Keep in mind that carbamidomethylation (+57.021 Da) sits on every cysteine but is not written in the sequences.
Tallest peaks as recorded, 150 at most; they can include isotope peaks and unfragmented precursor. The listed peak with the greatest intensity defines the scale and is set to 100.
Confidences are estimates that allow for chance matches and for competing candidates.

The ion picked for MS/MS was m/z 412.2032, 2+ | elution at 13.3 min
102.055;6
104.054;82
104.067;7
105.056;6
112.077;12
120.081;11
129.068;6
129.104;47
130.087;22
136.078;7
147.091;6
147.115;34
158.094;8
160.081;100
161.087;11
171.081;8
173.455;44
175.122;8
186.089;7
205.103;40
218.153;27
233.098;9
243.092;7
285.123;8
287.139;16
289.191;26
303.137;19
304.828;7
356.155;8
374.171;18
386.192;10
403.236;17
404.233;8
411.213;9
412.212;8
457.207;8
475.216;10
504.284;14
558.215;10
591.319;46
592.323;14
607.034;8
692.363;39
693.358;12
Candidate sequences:
#1 MTSTNAAK: very high
Modified residues: none; Precursor error: +1.6 ppm; Matched intensity: 57%; Backbone bonds with an ion: 7 of 7; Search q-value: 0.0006; Stretches of unproven order: none
Ion assignments:
147.12	y1
218.15	y2
289.19	y3
403.24	y4
504.28	y5
591.32	y6
692.36	y7
233.10	b2
129.10	y1-H2O
130.09	y1-NH3
205.10	a2
158.09	internal-NA-CO
186.09	internal-NA
287.14	internal-TNA
374.17	internal-STNA
104.05	imm. M
105.06	imm. M M+1
592.32	y6 M+1

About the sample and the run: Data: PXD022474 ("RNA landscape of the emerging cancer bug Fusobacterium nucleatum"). The biological material was derived from Fusobacterium nucleatum subsp. nucleatum ATCC 23726. The sample: strain: ATCC 23726. Digestion enzyme: trypsin. Instrument: Orbitrap Fusion; fragmentation: HCD.